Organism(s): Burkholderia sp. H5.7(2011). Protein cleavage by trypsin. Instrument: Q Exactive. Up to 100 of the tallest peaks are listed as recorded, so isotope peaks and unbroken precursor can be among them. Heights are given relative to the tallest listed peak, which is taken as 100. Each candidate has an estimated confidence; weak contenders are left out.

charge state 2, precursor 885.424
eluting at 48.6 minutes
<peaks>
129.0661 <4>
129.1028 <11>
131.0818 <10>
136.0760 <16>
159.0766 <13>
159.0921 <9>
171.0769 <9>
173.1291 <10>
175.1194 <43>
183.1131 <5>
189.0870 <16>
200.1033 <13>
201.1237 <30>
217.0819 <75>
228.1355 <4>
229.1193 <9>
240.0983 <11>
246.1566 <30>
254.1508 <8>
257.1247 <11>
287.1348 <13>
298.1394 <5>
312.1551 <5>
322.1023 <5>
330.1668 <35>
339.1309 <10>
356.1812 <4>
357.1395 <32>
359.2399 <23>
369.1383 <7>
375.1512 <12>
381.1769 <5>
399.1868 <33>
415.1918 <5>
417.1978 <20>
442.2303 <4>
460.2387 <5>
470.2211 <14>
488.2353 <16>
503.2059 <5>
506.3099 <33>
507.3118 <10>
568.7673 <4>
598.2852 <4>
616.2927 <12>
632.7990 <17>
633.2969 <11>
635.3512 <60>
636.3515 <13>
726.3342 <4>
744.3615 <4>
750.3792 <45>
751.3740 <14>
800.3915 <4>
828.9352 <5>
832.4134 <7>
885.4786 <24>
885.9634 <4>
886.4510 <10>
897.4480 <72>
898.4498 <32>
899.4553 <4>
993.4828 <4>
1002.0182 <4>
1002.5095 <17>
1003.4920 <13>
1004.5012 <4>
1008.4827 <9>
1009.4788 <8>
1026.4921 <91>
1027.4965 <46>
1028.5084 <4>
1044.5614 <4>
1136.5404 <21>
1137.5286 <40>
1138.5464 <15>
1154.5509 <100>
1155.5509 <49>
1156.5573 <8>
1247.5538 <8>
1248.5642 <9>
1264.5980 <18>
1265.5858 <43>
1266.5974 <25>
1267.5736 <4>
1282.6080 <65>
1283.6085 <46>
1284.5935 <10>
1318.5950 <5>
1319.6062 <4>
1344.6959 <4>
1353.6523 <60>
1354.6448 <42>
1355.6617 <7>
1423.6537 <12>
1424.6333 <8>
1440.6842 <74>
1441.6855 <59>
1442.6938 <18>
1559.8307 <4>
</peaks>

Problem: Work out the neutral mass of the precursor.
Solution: Result 1768.833 Da; calc: (m/z − 1.00728) × 2.

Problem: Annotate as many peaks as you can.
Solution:
m/z 175.1194: y1 +R
m/z 246.1566: y2 +A
m/z 359.2399: y3 +L
m/z 506.3099: y4 +F
m/z 635.3512: y5 +E
m/z 750.3792: y6 +D
m/z 897.4480: y7 +F
m/z 1026.4921: y8 +E
m/z 1154.5509: y9 +Q
m/z 1282.6080: y10 +Q
m/z 1353.6523: y11 +A
m/z 1440.6842: y12 +S
m/z 217.0819: b2 +TD
m/z 330.1668: b3 +I
m/z 417.1978: b4 +S
m/z 488.2353: b5 +A
m/z 616.2927: b6 +Q
m/z 744.3615: b7 +Q
m/z 1008.4827: y8-H2O
m/z 1136.5404: y9-H2O
m/z 1137.5286: y9-NH3
m/z 568.7673: y9-H2O++
m/z 1264.5980: y10-H2O
m/z 1265.5858: y10-NH3
m/z 632.7990: y10-H2O++
m/z 1423.6537: y12-NH3
m/z 312.1551: b3-H2O
m/z 399.1868: b4-H2O
m/z 470.2211: b5-H2O
m/z 598.2852: b6-H2O
m/z 189.0870: a2
m/z 460.2387: a5
m/z 131.0818: internal SA-CO
m/z 159.0766: internal SA
m/z 173.1291: internal IS-CO
m/z 183.1131: internal IS-H2O
m/z 200.1033: internal AQ
m/z 201.1237: internal IS
m/z 229.1193: internal DI
m/z 257.1247: internal QQ
m/z 287.1348: internal SAQ
m/z 415.1918: internal SAQQ
m/z 507.3118: y4 isotope
m/z 633.2969: y10-H2O++ isotope
m/z 636.3515: y5 isotope
m/z 898.4498: y7 isotope
m/z 899.4553: y7 2nd isotope
m/z 1009.4788: y8-H2O isotope
m/z 1027.4965: y8 isotope
m/z 1028.5084: y8 2nd isotope
m/z 1155.5509: y9 isotope
m/z 1156.5573: y9 2nd isotope
m/z 1266.5974: y10-NH3 isotope
m/z 1283.6085: y10 isotope
m/z 1354.6448: y11 isotope
m/z 1441.6855: y12 isotope
m/z 1442.6938: y12 2nd isotope

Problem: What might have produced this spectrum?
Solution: TDISAQQEFDEFLAR (99%)

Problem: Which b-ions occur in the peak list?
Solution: b2, b3, b4, b5, b6 and b7.

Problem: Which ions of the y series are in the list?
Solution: y1, y2, y3, y4, y5, y6, y7, y8, y9, y10, y11 and y12.

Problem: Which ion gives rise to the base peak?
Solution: The peak at m/z 1154.5509 comes from y9, that is, the last 9 residues (QEFDEFLAR), charge 1+.